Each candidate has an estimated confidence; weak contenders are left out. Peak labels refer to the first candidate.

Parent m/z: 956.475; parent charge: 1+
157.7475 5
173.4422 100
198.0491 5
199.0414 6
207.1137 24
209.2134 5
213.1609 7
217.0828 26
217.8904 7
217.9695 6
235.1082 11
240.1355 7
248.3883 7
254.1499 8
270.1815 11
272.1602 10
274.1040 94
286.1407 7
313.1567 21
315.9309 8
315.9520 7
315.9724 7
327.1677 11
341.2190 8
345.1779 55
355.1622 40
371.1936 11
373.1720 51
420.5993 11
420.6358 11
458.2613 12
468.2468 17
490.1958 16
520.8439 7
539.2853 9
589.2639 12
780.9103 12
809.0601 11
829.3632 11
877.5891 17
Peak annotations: 217.0828: b2; 254.1499: int(LAS-H2O); 270.1815: int(GVL); 272.1602: int(LAS); 274.1040: b3; 286.1407: int(EGV); 313.1567: y2; 341.2190: int(GVLA); 345.1779: a4; 355.1622: b4-H2O; 373.1720: b4; 468.2468: b5-H2O; 539.2853: b6-H2O
Top hit: SEGVLASFF 0.95
Mods: none; Elemental formula: C45H65N9O14; Theoretical neutral mass: 955.4651 Da; Explained intensity: 50%; Protein match: Cytoplasmic dynein 1 light intermediate chain 2 (DYNC1LI2, O43237); Neutral mass: 955.468 Da; Order not shown by the fragments: S1-E2, L5-S7

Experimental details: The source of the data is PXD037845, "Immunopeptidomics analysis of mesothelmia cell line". In terms of species, the sample is from Homo sapiens. The spectra come from peptides that were not subjected to protease digestion. For these measurements the instrument was Orbitrap Fusion.